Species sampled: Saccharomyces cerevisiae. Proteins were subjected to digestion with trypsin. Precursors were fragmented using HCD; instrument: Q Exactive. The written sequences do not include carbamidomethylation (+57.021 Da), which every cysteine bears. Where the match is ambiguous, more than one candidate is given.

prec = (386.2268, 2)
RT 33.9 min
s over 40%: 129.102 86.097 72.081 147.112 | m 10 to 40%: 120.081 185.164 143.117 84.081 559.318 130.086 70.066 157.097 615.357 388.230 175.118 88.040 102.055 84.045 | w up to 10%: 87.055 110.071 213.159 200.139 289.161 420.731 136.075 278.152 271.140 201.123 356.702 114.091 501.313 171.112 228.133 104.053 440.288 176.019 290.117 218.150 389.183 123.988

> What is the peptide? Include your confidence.
GVNLVNR
Reliability: 0.99

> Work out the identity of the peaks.
Imm-V 72.081
Imm-L/I 86.097
Imm-N 87.055
a2 129.102
b2 157.097
y1 175.118
internal-LV-CO 185.164
internal-NL-CO 200.139
internal-LV 213.159
internal-NL 228.133
b3 271.140
y2 289.161
y3 388.230
y4 501.313
y5 615.357